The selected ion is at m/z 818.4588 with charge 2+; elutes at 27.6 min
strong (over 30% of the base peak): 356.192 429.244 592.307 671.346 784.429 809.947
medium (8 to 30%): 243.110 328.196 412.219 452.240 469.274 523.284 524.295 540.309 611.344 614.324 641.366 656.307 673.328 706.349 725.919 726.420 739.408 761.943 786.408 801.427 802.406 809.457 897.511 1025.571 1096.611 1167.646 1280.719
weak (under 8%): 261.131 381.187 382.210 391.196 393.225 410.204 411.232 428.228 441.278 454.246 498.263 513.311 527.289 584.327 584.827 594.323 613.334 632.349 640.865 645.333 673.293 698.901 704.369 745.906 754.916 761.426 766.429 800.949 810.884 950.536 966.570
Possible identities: {"NAGILAAQIIGSHDKK": 0.99}
Chemical formula: C71H122N22O22 | Matched intensity: 54% | Bond coverage: 11 of 15 | Order not shown by the fragments: N1-A2, H13-K16
Ion assignments:
y4: 527.29
y5: 614.32
y6: 671.35
y7: 784.43
y8: 897.51
y9: 1025.57
y10: 1096.61
y11: 1167.65
y11(2+): 584.33
y12: 1280.72
y12(2+): 640.87
y14(2+): 725.92
b3: 243.11
b4: 356.19
b5: 469.27
b6: 540.31
b7: 611.34
b8: 739.41
y7-H2O: 766.43
y12-NH3(2+): 632.35
b6-NH3: 523.28
b7-NH3: 594.32
a4: 328.20
a5: 441.28
precursor-H2O(2+): 809.46
precursor-NH3(2+): 809.95
int. HDK: 381.19
y11(2+) isotope: 584.83
y14(2+) isotope: 726.42

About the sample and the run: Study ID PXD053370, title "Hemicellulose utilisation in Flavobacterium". The sample analysed here came from Flavobacterium sp. F52. The sample: material: whole cells; medium: minimal A medium with glucose. Enzyme: trypsin. The mass spectrometer used for acquisition was Orbitrap Fusion.